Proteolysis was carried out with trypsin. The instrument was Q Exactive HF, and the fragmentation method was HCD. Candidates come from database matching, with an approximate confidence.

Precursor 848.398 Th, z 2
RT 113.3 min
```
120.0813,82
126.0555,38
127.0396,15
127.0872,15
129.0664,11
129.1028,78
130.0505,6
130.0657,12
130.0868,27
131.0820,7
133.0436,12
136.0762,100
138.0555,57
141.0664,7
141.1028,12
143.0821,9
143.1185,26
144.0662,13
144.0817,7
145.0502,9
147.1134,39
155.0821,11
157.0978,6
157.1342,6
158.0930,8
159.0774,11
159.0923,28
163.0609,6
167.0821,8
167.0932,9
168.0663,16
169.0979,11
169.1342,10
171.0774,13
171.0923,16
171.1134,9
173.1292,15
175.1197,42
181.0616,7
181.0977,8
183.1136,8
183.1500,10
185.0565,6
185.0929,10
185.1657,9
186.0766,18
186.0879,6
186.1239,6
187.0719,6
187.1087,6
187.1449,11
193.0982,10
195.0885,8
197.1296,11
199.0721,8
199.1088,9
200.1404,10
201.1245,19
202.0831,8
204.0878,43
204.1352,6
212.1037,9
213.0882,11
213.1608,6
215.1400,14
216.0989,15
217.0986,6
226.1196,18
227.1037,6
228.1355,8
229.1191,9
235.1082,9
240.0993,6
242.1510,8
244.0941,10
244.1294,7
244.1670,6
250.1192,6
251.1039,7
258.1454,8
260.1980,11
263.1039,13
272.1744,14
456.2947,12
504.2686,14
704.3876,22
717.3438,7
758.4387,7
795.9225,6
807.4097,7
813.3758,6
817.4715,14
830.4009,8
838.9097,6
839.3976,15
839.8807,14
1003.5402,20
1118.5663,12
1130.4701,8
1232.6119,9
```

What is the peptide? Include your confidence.
FDSNNDGELSIDEIK
Est. probability: 0.99

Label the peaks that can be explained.
120.0813 is Imm-F | 129.1028 is y1-H2O | 130.0868 is y1-NH3 | 147.1134 is y1 | 235.1082 is a2 | 260.1980 is y2 | 263.1039 is b2 | 504.2686 is y4 | 704.3876 is y6 | 717.3438 is y13²⁺ | 817.4715 is y7 | 839.8807 is p-NH3²⁺ | 1003.5402 is y9 | 1118.5663 is y10 | 1232.6119 is y11

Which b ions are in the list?
b2.

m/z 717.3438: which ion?
The ion observed at m/z 717.3438 is y13²⁺. It represents the last 13 residues (SNNDGELSIDEIK), charge 2+.